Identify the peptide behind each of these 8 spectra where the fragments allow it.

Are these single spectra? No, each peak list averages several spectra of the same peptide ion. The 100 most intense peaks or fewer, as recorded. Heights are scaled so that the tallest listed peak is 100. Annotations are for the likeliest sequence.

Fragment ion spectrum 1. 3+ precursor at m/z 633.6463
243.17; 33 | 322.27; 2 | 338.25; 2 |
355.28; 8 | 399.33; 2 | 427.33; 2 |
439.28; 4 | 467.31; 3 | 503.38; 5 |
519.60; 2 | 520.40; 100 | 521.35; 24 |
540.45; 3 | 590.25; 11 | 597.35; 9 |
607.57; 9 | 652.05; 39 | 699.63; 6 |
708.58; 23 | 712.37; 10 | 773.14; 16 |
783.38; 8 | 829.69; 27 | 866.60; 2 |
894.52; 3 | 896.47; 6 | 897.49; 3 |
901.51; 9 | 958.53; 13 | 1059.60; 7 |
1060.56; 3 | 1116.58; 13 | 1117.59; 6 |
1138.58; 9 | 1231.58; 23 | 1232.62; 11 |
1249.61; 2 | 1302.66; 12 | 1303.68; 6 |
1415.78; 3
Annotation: {"322.27": "y2", "520.40": "y4", "901.51": "y7", "958.53": "y8", "1059.60": "y9", "1116.58": "y10", "1231.58": "y11", "1302.66": "y12", "652.05": "y12(2+)", "1415.78": "y13", "708.58": "y13(2+)", "773.14": "y14(2+)", "829.69": "y15(2+)", "355.28": "b3", "597.35": "b5", "783.38": "b7", "503.38": "y4-NH3", "607.57": "y11-H2O(2+)", "699.63": "y13-H2O(2+)", "338.25": "b3-NH3", "467.31": "b4-NH3", "521.35": "y4+i", "1060.56": "y9+i", "1232.62": "y11+i", "1303.68": "y12+i"}
Candidates, best first:
1) LQLELAN[Deamidated]GTGHEDPTFR (0.99)

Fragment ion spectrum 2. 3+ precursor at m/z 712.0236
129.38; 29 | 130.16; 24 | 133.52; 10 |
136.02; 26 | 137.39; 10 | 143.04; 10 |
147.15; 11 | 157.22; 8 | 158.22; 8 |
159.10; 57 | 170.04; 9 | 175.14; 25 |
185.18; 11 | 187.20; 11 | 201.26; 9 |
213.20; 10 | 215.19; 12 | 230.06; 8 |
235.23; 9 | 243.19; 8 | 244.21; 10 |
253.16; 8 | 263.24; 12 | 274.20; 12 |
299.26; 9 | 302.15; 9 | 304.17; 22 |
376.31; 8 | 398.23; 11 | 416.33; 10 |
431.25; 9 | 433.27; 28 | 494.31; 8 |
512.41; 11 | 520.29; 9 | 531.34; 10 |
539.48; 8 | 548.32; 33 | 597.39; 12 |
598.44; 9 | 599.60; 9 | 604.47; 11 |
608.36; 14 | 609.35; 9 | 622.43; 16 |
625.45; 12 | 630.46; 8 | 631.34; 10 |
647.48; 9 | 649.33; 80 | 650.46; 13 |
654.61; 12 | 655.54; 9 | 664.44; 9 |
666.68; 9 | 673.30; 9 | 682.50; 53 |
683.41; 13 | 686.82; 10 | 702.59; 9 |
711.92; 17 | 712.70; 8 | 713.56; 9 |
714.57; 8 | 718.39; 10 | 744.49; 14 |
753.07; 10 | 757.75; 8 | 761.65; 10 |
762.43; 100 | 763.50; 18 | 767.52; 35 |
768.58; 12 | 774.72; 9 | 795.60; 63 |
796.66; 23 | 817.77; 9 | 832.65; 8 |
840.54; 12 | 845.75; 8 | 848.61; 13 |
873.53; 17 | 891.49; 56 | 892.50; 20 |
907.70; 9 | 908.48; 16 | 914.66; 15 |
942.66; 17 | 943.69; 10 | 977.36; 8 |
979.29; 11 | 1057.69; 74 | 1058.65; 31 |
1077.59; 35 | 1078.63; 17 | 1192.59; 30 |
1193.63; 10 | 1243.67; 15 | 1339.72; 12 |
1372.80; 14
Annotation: {"175.14": "y1", "304.17": "y2", "433.27": "y3", "548.32": "y4", "649.33": "y5", "762.43": "y6", "891.49": "y7", "1077.59": "y8", "539.48": "y8(2+)", "1192.59": "y9", "1339.72": "y10", "512.41": "b4", "625.45": "b5", "682.50": "b6", "795.60": "b7", "942.66": "b8", "1057.69": "b9", "1243.67": "b10", "622.43": "b10(2+)", "1372.80": "b11", "157.22": "y1-H2O", "158.22": "y1-NH3", "631.34": "y5-H2O", "253.16": "b2-NH3", "664.44": "b6-H2O", "767.52": "a7", "398.23": "b7(2+) or b3", "159.10": "immonium W", "650.46": "y5+i", "683.41": "b6+i", "763.50": "y6+i", "796.66": "b7+i", "892.50": "y7+i", "943.69": "b8+i", "1058.65": "b9+i", "1078.63": "y8+i", "1193.63": "y9+i"}
Candidates, best first:
1) LRQNLGIFDWELTDEER (0.99)

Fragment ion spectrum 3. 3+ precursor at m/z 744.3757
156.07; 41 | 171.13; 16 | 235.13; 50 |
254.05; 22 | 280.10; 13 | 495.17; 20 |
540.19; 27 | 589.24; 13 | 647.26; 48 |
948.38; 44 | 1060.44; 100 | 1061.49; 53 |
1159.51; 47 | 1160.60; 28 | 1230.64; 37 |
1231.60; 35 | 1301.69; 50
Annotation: {"156.07": "y1", "647.26": "y6", "1060.44": "y11", "1159.51": "y12", "1230.64": "y13", "1301.69": "y14", "235.13": "y2-H2O", "589.24": "a5", "1061.49": "y11+i", "1160.60": "y12+i", "1231.60": "y13+i"}
Candidates, best first:
1) M[Oxidation]LQVEEALAAVLSAAAGHAEPH (0.90)

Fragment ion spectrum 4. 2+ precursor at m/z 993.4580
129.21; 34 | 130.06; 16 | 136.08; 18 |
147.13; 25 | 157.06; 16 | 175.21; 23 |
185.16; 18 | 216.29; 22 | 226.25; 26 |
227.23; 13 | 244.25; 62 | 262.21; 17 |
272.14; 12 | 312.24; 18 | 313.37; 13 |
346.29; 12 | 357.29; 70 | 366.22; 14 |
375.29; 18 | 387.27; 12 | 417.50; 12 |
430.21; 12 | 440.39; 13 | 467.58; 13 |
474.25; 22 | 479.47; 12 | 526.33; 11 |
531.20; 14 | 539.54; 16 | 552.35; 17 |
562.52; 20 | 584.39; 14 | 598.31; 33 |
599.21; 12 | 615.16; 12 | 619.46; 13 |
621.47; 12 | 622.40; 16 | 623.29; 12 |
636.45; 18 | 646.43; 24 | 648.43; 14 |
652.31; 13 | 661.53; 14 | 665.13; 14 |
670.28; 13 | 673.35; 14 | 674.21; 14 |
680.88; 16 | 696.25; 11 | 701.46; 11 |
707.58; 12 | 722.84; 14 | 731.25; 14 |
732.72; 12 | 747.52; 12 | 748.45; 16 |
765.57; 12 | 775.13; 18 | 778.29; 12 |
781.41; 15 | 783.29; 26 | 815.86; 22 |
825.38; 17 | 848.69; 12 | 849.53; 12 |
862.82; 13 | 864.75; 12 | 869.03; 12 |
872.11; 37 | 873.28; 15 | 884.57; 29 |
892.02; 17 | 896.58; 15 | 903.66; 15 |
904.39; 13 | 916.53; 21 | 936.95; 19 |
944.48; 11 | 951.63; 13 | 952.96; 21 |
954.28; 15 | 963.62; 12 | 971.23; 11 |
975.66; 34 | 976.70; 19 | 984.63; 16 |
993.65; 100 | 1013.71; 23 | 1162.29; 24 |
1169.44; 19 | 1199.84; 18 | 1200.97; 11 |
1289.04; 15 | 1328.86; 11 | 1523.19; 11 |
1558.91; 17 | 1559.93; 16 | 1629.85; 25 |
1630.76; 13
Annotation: {"147.13": "y1", "262.21": "y2", "375.29": "y3", "474.25": "y4", "646.43": "y6", "783.29": "y7", "884.57": "y8", "1013.71": "y9", "1199.84": "y10", "1328.86": "y11", "665.13": "y11(2+)", "1558.91": "y13", "1629.85": "y14", "815.86": "y14(2+)", "872.11": "y15(2+)", "244.25": "b2", "357.29": "b3", "129.21": "y1-H2O", "765.57": "y7-H2O", "226.25": "b2-H2O", "526.33": "b5-NH3", "216.29": "a2", "984.63": "parent-H2O(2+)", "1200.97": "y10+i", "1559.93": "y13+i", "1630.76": "y14+i"}
Candidates, best first:
1) NELADDEWETHATVLDK (0.99)

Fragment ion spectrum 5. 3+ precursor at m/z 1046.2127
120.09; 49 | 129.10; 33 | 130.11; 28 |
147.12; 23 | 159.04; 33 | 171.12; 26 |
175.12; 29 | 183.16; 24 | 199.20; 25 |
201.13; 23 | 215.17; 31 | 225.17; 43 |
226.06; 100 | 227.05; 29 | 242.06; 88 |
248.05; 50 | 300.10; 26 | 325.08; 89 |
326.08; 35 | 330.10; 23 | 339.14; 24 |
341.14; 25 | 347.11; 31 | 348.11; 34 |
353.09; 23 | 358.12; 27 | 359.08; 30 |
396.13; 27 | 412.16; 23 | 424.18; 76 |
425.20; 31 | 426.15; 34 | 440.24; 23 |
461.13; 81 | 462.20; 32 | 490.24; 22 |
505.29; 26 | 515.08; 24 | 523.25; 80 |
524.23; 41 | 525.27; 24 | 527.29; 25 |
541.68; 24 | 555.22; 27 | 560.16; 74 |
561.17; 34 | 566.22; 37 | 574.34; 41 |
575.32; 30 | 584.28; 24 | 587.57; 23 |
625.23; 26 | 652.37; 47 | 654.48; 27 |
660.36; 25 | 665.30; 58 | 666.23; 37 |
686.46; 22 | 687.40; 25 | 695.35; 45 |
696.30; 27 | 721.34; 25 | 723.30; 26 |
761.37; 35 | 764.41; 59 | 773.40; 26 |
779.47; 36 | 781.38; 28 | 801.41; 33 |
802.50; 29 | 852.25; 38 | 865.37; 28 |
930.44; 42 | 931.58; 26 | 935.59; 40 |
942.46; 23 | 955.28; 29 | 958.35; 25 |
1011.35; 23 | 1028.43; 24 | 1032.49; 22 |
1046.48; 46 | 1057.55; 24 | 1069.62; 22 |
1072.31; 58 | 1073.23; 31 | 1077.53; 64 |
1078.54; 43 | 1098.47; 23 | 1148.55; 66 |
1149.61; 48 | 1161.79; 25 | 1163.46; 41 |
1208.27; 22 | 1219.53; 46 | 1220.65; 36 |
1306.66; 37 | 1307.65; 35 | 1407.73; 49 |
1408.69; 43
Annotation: {"147.12": "y1", "248.05": "y2", "347.11": "y3", "461.13": "y4", "574.34": "y5", "687.40": "y6", "1078.54": "y9", "1307.65": "y12", "654.48": "y12(2+)", "1408.69": "y13", "761.37": "y14(2+)", "242.06": "b2", "339.14": "b3", "566.22": "b5", "665.30": "b6", "764.41": "b7", "1069.62": "b10", "330.10": "y3-NH3", "865.37": "b8 or b16(2+)", "120.09": "immonium F", "462.20": "y4+i"}
Candidates, best first:
1) LQPQVVVTGM[Oxidation]AQFEAITSAAFEN[Deamidated]LLNVTK (0.80)
2) LQPQVVVTGM[Oxidation]AQ[Deamidated]FEAITSAAFENLLNVTK (0.15)
Localization is not certain.

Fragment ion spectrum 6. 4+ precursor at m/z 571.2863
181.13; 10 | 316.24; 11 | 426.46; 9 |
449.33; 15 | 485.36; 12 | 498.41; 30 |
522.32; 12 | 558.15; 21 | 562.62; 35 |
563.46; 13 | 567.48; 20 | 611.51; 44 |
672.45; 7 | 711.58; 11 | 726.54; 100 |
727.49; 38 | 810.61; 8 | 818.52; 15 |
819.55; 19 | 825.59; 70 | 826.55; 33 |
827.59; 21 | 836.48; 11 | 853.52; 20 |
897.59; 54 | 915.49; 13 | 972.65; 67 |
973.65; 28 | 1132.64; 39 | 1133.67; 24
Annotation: {"181.13": "y3(2+)", "498.41": "y4", "611.51": "y5", "726.54": "y6", "825.59": "y7", "972.65": "y8", "1132.64": "y9", "819.55": "y14(2+)", "853.52": "b8", "810.61": "y14-H2O(2+)", "836.48": "b15(2+) or b8-NH3", "727.49": "y6+i", "826.55": "y7+i", "973.65": "y8+i", "1133.67": "y9+i"}
Candidates, best first:
1) NSEQSVHAPSIC[Carbamidomethyl]FVDLHTLK (0.90)

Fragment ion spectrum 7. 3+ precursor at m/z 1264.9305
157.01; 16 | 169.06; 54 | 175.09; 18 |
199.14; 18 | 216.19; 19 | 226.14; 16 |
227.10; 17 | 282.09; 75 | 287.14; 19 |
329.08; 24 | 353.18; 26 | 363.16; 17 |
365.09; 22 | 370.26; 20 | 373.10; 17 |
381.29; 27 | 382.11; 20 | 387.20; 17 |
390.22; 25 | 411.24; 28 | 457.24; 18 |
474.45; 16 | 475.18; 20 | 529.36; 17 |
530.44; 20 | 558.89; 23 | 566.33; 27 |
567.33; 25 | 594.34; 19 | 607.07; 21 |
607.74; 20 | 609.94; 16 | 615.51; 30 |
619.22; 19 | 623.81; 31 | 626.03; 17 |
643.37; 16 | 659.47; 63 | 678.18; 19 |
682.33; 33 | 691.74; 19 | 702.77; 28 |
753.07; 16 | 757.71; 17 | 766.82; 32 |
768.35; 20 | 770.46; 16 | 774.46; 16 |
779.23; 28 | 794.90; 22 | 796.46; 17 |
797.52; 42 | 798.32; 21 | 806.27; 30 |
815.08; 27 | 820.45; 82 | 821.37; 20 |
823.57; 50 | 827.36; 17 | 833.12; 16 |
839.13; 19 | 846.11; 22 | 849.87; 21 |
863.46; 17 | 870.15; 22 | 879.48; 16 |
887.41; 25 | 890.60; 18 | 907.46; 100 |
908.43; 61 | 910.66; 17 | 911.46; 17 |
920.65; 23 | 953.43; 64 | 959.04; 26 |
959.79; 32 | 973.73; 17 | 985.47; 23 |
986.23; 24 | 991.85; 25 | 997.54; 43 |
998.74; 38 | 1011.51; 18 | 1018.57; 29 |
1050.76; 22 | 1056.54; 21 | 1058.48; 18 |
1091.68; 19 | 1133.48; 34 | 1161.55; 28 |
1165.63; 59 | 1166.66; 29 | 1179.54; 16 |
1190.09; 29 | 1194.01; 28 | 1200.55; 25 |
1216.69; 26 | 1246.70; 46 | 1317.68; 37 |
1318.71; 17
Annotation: {"175.09": "y1", "682.33": "y5", "797.52": "y6", "997.54": "y8", "1165.63": "y10", "820.45": "y14(2+)", "457.24": "b4", "594.34": "b5", "907.46": "b8", "1133.48": "b10", "1246.70": "b11", "623.81": "b11(2+)", "1317.68": "b12", "659.47": "b12(2+)", "766.82": "b14(2+)", "823.57": "b15(2+)", "566.33": "a5", "879.48": "a8", "390.22": "y3 or b7(2+)", "908.43": "b8+i", "1166.66": "y10+i", "1318.71": "b12+i"}
Candidates, best first:
1) NNIDHGQQPEIASQLQPAIVPDDM[Oxidation]PASLDYESQR (0.99)

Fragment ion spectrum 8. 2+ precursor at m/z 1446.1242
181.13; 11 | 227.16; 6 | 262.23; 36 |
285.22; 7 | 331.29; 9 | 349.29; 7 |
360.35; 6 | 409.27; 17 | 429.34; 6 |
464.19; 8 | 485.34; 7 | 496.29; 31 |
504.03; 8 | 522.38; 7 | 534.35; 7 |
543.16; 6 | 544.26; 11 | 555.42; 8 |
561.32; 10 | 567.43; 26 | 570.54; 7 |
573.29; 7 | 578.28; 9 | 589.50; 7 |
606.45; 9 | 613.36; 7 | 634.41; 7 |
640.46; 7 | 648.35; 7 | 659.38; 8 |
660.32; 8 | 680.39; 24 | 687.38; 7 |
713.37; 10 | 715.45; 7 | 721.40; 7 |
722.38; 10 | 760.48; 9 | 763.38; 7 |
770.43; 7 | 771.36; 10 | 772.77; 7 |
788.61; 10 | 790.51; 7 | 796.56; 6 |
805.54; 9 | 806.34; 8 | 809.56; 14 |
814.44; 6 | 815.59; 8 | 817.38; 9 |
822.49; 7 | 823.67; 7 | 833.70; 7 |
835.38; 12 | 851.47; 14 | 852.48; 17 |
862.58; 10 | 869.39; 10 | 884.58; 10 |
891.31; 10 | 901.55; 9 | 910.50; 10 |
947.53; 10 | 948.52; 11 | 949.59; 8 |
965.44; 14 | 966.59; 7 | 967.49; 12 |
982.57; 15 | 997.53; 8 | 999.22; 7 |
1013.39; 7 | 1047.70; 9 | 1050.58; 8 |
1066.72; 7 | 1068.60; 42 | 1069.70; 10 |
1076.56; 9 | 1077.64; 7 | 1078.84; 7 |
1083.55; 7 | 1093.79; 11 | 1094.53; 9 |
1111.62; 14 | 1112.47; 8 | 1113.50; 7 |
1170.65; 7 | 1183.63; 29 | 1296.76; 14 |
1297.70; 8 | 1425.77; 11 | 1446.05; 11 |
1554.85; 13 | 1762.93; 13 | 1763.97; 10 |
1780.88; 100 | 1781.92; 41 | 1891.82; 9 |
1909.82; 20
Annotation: {"262.23": "y2", "409.27": "y3", "496.29": "y4", "567.43": "y5", "680.39": "y6", "809.56": "y7", "910.50": "y8", "967.49": "y9", "1068.60": "y10", "1183.63": "y11", "1296.76": "y12", "1425.77": "y13", "713.37": "y13(2+)", "1554.85": "y14", "1780.88": "y16", "891.31": "y16(2+)", "1909.82": "y17", "349.29": "b3", "578.28": "b5", "722.38": "b7", "869.39": "b8", "982.57": "b9", "1111.62": "b10", "1050.58": "y10-H2O", "1762.93": "y16-H2O", "1076.56": "y19-H2O(2+)", "331.29": "b3-H2O", "561.32": "b5-NH3", "648.35": "b6-NH3", "851.47": "b8-H2O", "852.48": "b8-NH3", "965.44": "b9-NH3", "1094.53": "b10-NH3", "1083.55": "a10", "966.59": "b9-NH3+i", "1069.70": "y10+i", "1112.47": "b10+i", "1297.70": "y12+i", "1763.97": "y16-H2O+i", "1781.92": "y16+i"}
Candidates, best first:
1) NM[Oxidation]SNDSGFLEPEEELDTGTELASFDK (0.99)

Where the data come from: Derived from Zea mays. The technique used to fragment the peptides was HCD. The fragment scans are low resolution (about ±0.5 m/z).